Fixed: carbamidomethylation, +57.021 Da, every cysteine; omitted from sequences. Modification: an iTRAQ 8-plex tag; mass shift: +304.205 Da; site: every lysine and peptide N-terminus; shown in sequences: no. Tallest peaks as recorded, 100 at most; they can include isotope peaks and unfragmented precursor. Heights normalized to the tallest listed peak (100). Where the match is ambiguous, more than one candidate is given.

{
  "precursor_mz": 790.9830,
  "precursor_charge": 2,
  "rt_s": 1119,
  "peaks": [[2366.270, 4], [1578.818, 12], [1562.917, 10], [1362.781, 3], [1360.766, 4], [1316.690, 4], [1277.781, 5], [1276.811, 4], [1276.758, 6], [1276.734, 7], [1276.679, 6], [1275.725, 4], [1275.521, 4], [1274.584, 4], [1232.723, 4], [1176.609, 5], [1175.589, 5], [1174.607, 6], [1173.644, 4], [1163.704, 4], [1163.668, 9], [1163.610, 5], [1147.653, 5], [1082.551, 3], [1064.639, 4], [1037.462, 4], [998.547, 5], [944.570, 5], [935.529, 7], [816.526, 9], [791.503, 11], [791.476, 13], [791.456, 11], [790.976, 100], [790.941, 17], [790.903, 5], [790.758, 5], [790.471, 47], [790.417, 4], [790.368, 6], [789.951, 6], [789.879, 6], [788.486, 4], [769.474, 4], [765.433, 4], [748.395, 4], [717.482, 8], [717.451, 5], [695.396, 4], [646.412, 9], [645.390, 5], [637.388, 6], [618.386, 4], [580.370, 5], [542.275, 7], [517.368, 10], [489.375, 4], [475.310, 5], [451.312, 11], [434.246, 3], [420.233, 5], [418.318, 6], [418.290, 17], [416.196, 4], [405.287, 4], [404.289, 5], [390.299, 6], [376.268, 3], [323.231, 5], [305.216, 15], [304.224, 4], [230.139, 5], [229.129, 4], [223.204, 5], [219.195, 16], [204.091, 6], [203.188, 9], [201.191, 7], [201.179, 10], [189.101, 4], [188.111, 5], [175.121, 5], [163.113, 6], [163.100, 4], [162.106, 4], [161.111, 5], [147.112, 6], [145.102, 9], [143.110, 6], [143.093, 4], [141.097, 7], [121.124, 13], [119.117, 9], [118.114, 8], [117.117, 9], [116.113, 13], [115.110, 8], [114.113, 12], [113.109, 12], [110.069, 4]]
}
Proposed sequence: IVEAVQGEK (almost certain, 99%)
Precursor error: +7.6 ppm; Explained intensity: 25%; Backbone bonds with an ion: 8 of 8; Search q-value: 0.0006
Peak assignments: b1 at 418.290, intact tag at 305.216, tag reporter at 116.113, tag reporter at 114.113, tag reporter at 113.109, y1 at 451.312, b2 at 517.368, b3 at 646.412, tag reporter at 119.117, y8 at 1163.668, b5 at 816.526, tag reporter at 117.117, tag reporter at 118.114, tag reporter at 115.110, y6 at 935.529, y3 at 637.388, a1 at 390.299, b4 at 717.451, y2 at 580.370, b6 at 944.570, y4 at 765.433, a2 at 489.375

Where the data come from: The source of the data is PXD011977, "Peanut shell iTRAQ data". Sample species: Arachis hypogaea. Conditions of this sample: run type: fraction series; material: shell; extract: high-pH reversed-phase peptide fraction; itraq channels: mixed treatment conditions. Protease: trypsin. The peptides were measured on TripleTOF 5600.